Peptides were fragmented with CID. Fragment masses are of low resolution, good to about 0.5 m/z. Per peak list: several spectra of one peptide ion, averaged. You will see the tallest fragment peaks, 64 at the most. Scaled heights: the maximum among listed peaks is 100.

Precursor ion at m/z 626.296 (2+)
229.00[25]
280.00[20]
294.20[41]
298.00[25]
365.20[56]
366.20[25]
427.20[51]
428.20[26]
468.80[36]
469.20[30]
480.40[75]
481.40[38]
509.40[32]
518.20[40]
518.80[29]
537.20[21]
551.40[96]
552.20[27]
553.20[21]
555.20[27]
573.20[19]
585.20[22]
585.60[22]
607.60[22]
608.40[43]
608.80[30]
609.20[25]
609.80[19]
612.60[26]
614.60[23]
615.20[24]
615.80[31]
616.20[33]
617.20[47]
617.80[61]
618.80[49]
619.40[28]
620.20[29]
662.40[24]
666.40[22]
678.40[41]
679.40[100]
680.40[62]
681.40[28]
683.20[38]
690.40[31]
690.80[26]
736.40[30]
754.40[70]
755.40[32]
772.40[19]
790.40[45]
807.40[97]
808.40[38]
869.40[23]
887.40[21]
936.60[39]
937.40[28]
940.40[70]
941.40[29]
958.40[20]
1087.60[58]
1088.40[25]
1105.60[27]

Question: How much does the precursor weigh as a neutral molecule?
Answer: 1250.577 Da; that is (m/z − 1.00728) times 2.

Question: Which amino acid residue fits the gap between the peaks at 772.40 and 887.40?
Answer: The difference is 115.00, which corresponds to aspartate (D), residue mass 115.03.

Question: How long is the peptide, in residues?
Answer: Number of residues: 11.

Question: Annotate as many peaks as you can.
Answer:
294.20,y2 +FK
365.20,y3 +A
480.40,y4 +D
551.40,y5 +A
679.40,y6 +Q
807.40,y7 +Q
936.60,y8 +E
468.80,y8²⁺
573.20,b5
772.40,b7 +QA
887.40,b8 +D
958.40,b9 +A
1105.60,b10 +F
662.40,y6-NH3
298.00,b3-H2O
427.20,b4-H2O
555.20,b5-H2O
754.40,b7-H2O
869.40,b8-H2O
617.20,precursor-H2O²⁺
755.40,b7-H2O M+1
808.40,y7 M+1
937.40,y8 M+1

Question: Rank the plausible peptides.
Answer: ESVEQQADAFK (almost certain)

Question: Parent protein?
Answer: Dynamin-like GTPase OPA1, mitochondrial (opa1, Q5U3A7), residues 564 to 574.

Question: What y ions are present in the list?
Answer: y2, y3, y4, y5, y6, y7 and y8.

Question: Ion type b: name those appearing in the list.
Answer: b5, b7, b8, b9 and b10.

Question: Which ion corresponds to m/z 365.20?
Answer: m/z 365.20: y3, the last 3 residues (AFK), charge 1+.